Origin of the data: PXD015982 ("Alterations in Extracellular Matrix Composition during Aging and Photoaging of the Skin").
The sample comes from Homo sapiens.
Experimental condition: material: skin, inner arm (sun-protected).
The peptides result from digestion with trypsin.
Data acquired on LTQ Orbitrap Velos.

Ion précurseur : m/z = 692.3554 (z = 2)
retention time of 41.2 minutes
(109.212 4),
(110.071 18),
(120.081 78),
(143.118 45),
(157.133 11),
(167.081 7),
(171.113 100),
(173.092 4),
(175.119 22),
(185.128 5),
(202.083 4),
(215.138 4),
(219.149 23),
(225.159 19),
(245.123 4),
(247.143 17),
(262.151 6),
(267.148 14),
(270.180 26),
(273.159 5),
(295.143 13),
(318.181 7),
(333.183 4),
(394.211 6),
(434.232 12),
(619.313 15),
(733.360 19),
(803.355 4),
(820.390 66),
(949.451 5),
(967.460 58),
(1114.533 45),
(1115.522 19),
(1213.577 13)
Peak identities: [(175.12, "y1 +R"), (262.15, "y2 +S"), (333.18, "y3 +A"), (434.23, "y4 +T"), (619.31, "y6 +GQ"), (733.36, "y7 +N"), (820.39, "y8 +S"), (967.46, "y9 +F"), (1114.53, "y10 +F"), (1213.58, "y11 +V"), (171.11, "b2 +VA"), (270.18, "b3 +V"), (245.12, "y2-NH3"), (803.36, "y8-NH3"), (949.45, "y9-H2O"), (143.12, "a2"), (173.09, "int(TA)"), (202.08, "int(SN)"), (219.15, "int(VF-CO)"), (247.14, "int(VF)"), (267.15, "int(FF-CO)"), (295.14, "int(FF)"), (318.18, "int(AVF)"), (394.21, "int(VFF)"), (120.08, "F immonium")]
Candidate: VAVFFSNGQTASR
Probability: 99%
Alternatives: nothing close
Modified residues: none
Molecular formula: C61H94N18O19
Mass error: +1.4 ppm
Explained intensity: 87%
Cleavages seen: 10 of 12
Species: Homo sapiens
Neutral mass: 1382.696 Da
Order not shown by the fragments: V1-A2, G8-Q9